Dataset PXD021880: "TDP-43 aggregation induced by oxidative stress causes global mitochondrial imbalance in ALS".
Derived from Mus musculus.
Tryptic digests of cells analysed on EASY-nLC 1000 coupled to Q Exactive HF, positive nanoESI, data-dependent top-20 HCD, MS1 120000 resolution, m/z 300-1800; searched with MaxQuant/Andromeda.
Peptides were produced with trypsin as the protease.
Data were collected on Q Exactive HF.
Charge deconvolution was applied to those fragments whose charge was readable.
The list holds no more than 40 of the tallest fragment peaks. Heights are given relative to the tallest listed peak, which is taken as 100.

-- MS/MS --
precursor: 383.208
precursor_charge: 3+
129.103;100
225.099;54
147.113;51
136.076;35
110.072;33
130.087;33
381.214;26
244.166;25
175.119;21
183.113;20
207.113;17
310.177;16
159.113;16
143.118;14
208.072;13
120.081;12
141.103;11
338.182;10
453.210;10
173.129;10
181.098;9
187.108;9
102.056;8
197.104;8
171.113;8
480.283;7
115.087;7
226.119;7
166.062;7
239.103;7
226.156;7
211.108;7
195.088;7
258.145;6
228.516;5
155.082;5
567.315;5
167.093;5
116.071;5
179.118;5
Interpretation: SHIDKSVAYK (0.99)
Monoisotopic mass: 1146.6033 Da
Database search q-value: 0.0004
Protein's organism: Mus musculus
Matched peaks: H immonium at 110.072 | y(1)-H2O+ at 129.103 | y(1)-NH3+ at 130.087 | Y immonium at 136.076 | internal VA-CO at 143.118 | y(1)+ at 147.113 | internal SV-CO at 159.113 | internal VA at 171.113 | internal SV at 187.108 | a(2)+ at 197.104 | b(2)+ at 225.099 | internal SVA at 258.145 | y(2)+ at 310.177 | b(3)+ at 338.182 | y(3)+ at 381.214 | b(4)+ at 453.210 | y(4)+ at 480.283 | y(5)+ at 567.315